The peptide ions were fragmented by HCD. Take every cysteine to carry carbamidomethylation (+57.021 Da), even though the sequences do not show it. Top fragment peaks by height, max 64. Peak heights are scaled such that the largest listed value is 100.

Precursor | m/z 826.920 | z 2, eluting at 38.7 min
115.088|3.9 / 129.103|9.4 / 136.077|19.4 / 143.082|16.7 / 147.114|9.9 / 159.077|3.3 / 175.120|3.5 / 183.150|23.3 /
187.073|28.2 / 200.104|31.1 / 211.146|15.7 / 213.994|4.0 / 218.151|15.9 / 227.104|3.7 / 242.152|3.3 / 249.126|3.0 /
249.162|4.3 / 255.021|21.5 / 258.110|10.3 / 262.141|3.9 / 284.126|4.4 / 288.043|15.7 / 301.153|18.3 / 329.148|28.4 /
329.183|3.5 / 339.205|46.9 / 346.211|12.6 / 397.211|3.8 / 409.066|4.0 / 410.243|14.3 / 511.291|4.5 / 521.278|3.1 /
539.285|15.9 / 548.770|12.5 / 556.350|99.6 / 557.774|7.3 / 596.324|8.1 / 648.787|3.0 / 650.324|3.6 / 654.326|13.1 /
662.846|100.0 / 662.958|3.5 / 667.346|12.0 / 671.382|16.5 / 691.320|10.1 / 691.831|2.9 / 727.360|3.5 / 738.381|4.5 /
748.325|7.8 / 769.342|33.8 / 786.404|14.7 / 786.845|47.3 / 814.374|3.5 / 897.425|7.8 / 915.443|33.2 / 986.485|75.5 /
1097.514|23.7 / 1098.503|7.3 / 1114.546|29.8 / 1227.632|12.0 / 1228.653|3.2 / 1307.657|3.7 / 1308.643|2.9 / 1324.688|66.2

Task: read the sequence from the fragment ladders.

The precursor has m/z 826.920 and charge 2+, which gives a neutral mass of 1651.825 Da.

y series, read from the C-terminus, starting from water plus a proton (19.018):
y1 147.114: +128.096 = K
y2 218.151: +71.037 = A
y3 346.211: +128.060 = Q
y5 556.350: +210.139 = possibly L/I + P (order not shown)
y6 671.382: +115.032 = D
y7 786.404: +115.022 = D
y8 915.443: +129.039 = E
y9 986.485: +71.042 = A
y10 1114.546: +128.061 = Q
y11 1227.632: +113.086 = L/I
y12 1324.688: +97.056 = P
MH+ exceeds the last y ion by 328.14, corresponding to a gap that this step does not resolve

Series: b; read from: N-terminus; start: a proton (1.007):
b(n) 329.183: +328.176 = a gap that this step does not resolve
b(n) 1097.514: +768.331 = a gap that this step does not resolve
b(n) 1307.657: +210.143 = possibly L/I + P (order not shown)
Delta (MH+ - H2O - last b): 327.17 = a gap that this step does not resolve

Result: [328.176]PLQAEDD[210.143]QAK, incomplete where a mass is shown. L = Leu or Ile.

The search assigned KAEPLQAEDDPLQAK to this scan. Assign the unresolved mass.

328.176: KAE, 328.175 by calculation
210.143: PL, 210.137 by calculation
The whole peptide comes to 1651.842 Da, against 1651.825 measured.

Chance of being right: 90%
Fragment ions: 147.114 -> y1; 218.151 -> y2; 346.211 -> y3; 556.350 -> y5; 671.382 -> y6; 786.404 -> y7; 915.443 -> y8; 986.485 -> y9; 1114.546 -> y10; 557.774 -> y10(2+); 1227.632 -> y11; 1324.688 -> y12; 662.846 -> y12(2+); 727.360 -> y13(2+); 329.183 -> b3; 1097.514 -> b10; 1307.657 -> b12; 654.326 -> b12(2+); 129.103 -> y1-18; 897.425 -> y8-18; 548.770 -> y10-18(2+); 183.150 -> int. PL-28; 200.104 -> int. QA; 211.146 -> int. PL; 227.104 -> int. EP; 242.152 -> int. LQ; 329.148 -> int. QAE; 339.205 -> int. PLQ; 410.243 -> int. PLQA; 539.285 -> int. PLQAE